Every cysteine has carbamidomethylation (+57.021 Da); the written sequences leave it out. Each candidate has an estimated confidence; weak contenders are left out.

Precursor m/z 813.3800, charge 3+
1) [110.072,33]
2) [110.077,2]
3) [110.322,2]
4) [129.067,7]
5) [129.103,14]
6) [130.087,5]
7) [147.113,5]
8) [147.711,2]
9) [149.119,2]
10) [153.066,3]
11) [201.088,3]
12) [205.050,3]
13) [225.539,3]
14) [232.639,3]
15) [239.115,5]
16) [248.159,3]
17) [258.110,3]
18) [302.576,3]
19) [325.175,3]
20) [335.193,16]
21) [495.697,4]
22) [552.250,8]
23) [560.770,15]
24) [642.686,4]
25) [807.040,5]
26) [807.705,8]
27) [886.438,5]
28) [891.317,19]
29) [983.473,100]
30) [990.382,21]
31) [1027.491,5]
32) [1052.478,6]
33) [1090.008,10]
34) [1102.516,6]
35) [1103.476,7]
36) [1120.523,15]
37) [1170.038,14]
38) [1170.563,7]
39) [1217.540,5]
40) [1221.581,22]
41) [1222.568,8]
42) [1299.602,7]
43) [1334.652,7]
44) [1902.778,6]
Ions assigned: immonium H 110.07; y1-H2O 129.10; y1-NH3 130.09; y1 147.11; b2-H2O 153.07; internal AE 201.09; internal TH 239.12; y2 248.16; y3 335.19; y10-NH3 2+ 552.25; y10 2+ 560.77; precursor-NH3 3+ 807.71; y9 983.47; b20 2+ 1052.48; y10-H2O 1102.52; y10 1120.52; y22 2+ 1170.04; b12 1217.54; y11 1221.58; y12 1334.65
Putative IDs:
1) [Acetyl]-GAESSGDMDVLLTHPSFTSESTK | fairly high
PTMs: acetylation on the N-terminus | Formula: C102H160N26O41S | Matched intensity: 67% | Backbone bonds with an ion: 8 of 22 | From protein: DNA polymerase beta (POLB, P06746) | Taxon: Homo sapiens | Residues the ladder does not order: A2-L11, P15-E20

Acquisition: The sample analysed here came from Homo sapiens. The peptides come from proteins digested with trypsin. Fragmentation technique: HCD.